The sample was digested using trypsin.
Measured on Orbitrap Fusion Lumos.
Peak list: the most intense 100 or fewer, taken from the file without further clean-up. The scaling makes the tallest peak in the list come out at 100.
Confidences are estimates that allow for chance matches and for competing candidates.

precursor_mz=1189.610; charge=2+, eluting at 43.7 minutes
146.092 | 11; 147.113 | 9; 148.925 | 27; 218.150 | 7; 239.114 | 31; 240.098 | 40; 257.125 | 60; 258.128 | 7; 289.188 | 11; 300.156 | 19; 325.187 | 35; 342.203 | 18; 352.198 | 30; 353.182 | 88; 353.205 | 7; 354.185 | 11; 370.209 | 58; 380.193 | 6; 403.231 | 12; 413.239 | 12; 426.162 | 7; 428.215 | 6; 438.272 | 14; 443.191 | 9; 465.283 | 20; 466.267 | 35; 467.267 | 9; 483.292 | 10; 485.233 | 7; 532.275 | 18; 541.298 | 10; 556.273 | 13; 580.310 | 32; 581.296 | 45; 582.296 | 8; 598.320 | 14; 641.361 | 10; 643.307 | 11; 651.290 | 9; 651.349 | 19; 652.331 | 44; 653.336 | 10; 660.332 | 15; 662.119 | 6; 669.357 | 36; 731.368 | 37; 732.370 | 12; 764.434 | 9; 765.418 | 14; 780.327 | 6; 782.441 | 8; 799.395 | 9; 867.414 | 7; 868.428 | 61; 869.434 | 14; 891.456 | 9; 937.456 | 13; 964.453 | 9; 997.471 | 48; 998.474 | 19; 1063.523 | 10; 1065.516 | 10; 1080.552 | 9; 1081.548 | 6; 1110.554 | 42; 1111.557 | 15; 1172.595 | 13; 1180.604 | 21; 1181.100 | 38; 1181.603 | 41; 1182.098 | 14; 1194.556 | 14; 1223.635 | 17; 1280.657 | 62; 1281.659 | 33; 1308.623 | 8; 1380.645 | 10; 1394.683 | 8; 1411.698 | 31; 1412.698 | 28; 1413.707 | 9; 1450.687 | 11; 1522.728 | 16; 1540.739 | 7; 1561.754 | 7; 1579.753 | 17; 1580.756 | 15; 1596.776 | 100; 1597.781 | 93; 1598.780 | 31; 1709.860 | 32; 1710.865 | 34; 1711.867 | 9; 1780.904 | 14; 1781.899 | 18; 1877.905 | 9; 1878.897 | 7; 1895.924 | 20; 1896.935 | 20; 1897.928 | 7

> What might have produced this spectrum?
QQIIDAIGQMGIIEHAQENAAK
How sure: secure
Next best: none

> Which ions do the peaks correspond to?
147.11 is y1 | 218.15 is y2 | 289.19 is y3 | 403.23 is y4 | 532.28 is y5 | 660.33 is y6 | 731.37 is y7 | 868.43 is y8 | 997.47 is y9 | 1110.55 is y10 | 1223.64 is y11 | 1280.66 is y12 | 1411.70 is y13 | 1596.78 is y15 | 1709.86 is y16 | 1780.90 is y17 | 1895.92 is y18 | 257.13 is b2 | 370.21 is b3 | 483.29 is b4 | 598.32 is b5 | 669.36 is b6 | 782.44 is b7 | 643.31 is y6-NH3 | 1394.68 is y13-NH3 | 1522.73 is y14-NH3 | 1579.75 is y15-NH3 | 1877.91 is y18-H2O | 239.11 is b2-H2O | 240.10 is b2-NH3 | 352.20 is b3-H2O | 353.18 is b3-NH3 | 465.28 is b4-H2O | 466.27 is b4-NH3 | 580.31 is b5-H2O | 581.30 is b5-NH3 | 651.35 is b6-H2O | 652.33 is b6-NH3 | 764.43 is b7-H2O | 765.42 is b7-NH3 | 1080.55 is b10-H2O | 641.36 is a6 | 1180.60 is parent-H2O(2+) | 1181.10 is parent-NH3(2+) | 300.16 is int IDA | 342.20 is int IID | 380.19 is int IEH | 413.24 is int IIDA | 443.19 is int AQEN | 258.13 is b2+i | 353.21 is b3-H2O+i | 354.19 is b3-NH3+i | 467.27 is b4-NH3+i | 582.30 is b5-NH3+i | 653.34 is b6-NH3+i | 732.37 is y7+i | 869.43 is y8+i | 998.47 is y9+i | 1081.55 is b10-H2O+i | 1111.56 is y10+i | 1181.60 is parent-NH3(2+)+i | 1182.10 is parent-NH3(2+)+2i | 1281.66 is y12+i | 1412.70 is y13+i | 1413.71 is y13+2i | 1580.76 is y15-NH3+i | 1597.78 is y15+i | 1598.78 is y15+2i | 1710.87 is y16+i | 1711.87 is y16+2i | 1781.90 is y17+i | 1878.90 is y18-H2O+i | 1896.94 is y18+i | 1897.93 is y18+2i

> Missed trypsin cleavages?
None.

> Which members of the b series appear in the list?
b2, b3, b4, b5, b6 and b7.

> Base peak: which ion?
The peak at m/z 1596.776 comes from y15, that is, the last 15 residues (GQMGIIEHAQENAAK), charge 1+.

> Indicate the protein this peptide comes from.
DUF4230 domain-containing protein (CTM58_04030, A0A2M8TTU1), residues 162 to 183 (shared; other genes: 11).